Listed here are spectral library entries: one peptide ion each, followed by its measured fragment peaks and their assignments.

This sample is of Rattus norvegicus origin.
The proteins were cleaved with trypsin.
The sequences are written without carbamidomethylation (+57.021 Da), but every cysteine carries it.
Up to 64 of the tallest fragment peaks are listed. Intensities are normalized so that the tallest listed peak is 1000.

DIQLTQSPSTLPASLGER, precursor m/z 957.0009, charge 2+
101.07 = 684 (Imm-Q)
102.06 = 56 (Imm-E)
110.07 = 120
120.08 = 174
129.10 = 134
136.08 = 157
138.05 = 86
141.10 = 52
147.11 = 62
173.13 = 56
175.12 = 294 (y1)
183.11 = 60
185.09 = 63 (internal SP)
197.13 = 128 (internal LT-H2O)
198.09 = 76 (internal QS-H2O)
201.09 = 54
201.12 = 969 (a2)
204.09 = 50
212.10 = 68 (internal TQ-H2O)
214.15 = 131 (internal IQ-CO)
215.14 = 91 (internal LT)
216.10 = 77 (internal QS)
219.11 = 50
225.12 = 77
229.12 = 553 (b2)
230.08 = 139
230.11 = 87 (internal TQ)
242.15 = 231 (internal IQ)
246.14 = 140
256.13 = 76 (internal PAS)
268.13 = 60
279.13 = 128
311.10 = 189
317.14 = 77 (internal TQS)
325.19 = 227 (internal QLT-H2O)
326.17 = 78
339.17 = 54 (b3-H2O)
343.20 = 83 (internal QLT)
357.18 = 877 (b3)
359.19 = 64
361.18 = 139 (y3)
383.23 = 58 (internal TLPA)
410.17 = 149
440.21 = 61
470.26 = 171 (b4)
474.27 = 69 (y4)
553.30 = 70 (b5-H2O)
561.30 = 82 (y5)
571.31 = 78 (b5)
712.36 = 113 (y7-NH3)
729.39 = 727 (y7)
842.47 = 117 (y8)
943.52 = 67 (y9)
1030.55 = 76 (y10)
1109.59 = 54 (y11-H2O)
1110.59 = 63 (y11-H2O iso1)
1127.60 = 1000 (y11)
1214.63 = 557 (y12)
1292.63 = 75
1324.68 = 51 (y13-H2O)
1325.67 = 128 (y13-NH3)
1342.69 = 196 (y13)
1443.74 = 302 (y14)
1556.82 = 69 (y15)
ID confidence: very high

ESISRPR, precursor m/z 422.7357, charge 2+
102.06 = 448 (a1)
110.07 = 46
112.09 = 211 (Imm-R-NH3)
113.07 = 32
115.09 = 109
116.07 = 47
126.06 = 187
129.10 = 75
140.08 = 52
144.07 = 44
157.11 = 40 (y1-H2O)
158.09 = 70 (y1-NH3)
171.08 = 264
173.13 = 382 (internal SI-CO)
175.12 = 400 (y1)
181.06 = 43
189.09 = 223 (a2)
199.07 = 264 (b2-H2O)
201.12 = 59 (internal SI)
202.12 = 31
212.14 = 73
217.08 = 195 (b2)
227.11 = 119
244.14 = 54 (internal SR)
254.16 = 46 (y2-H2O)
255.15 = 228 (y2-NH3)
258.16 = 77 (y4 2+)
266.15 = 58
272.17 = 502 (y2)
284.16 = 70
312.16 = 48 (b3-H2O)
314.70 = 122 (y5 2+)
357.23 = 36 (internal ISR)
358.21 = 447 (y6 2+)
359.20 = 38
399.19 = 36 (b4-H2O)
404.73 = 54
411.25 = 134 (y3-NH3)
413.73 = 598 (prec-H2O 2+)
442.63 = 45
444.26 = 30 (internal SISR)
455.27 = 107
473.28 = 125
480.27 = 20
498.28 = 1000 (y4-NH3)
515.31 = 164 (y4)
555.29 = 72 (b5-H2O)
568.36 = 49
573.30 = 69 (b5)
586.37 = 32
611.36 = 180 (y5-NH3)
628.39 = 60 (y5)
670.35 = 64 (b6)
688.36 = 94
698.40 = 159 (y6-NH3)
715.42 = 60 (y6)
ID confidence: very high